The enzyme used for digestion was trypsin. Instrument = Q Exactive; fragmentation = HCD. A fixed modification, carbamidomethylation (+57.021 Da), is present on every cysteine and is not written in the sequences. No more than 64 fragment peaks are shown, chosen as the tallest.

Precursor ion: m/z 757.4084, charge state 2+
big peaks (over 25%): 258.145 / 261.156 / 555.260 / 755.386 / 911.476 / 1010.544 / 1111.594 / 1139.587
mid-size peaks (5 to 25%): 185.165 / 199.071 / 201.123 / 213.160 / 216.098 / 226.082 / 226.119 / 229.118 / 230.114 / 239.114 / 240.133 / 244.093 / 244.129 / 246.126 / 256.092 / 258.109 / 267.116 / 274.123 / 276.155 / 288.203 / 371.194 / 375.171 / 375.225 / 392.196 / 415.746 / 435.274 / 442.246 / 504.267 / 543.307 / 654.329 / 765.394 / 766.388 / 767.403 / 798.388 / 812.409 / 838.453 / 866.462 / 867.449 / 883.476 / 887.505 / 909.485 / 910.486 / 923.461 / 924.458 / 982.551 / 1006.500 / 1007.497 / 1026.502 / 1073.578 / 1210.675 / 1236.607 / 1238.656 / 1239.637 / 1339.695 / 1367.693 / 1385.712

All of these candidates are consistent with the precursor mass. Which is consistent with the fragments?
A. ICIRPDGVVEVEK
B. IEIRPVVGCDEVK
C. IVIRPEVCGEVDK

ICIRPDGVVEVEK (A).

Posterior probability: 99%
Peak annotations: 1139.587 b10, 911.476 b8, 755.386 b6, 258.145 y2-H2O, 1010.544 b9, 1111.594 a10, 982.551 a9, 276.155 y2, 883.476 a8, 812.409 b7, 1339.695 a12, 1367.693 b12, 274.123 b2, 375.225 y3, 1238.656 b11, 201.123 int(VE-CO), 543.307 b4, 229.118 int(VE), 504.267 y4, 371.194 int(DGVV), 246.126 a2
Another precursor seems to contribute: GSENTDAALVYMNK (2+, m/z 756.85): 261.156 y2, 392.196 y3, 555.260 y4, 654.329 y5, 838.453 y7, 909.485 y8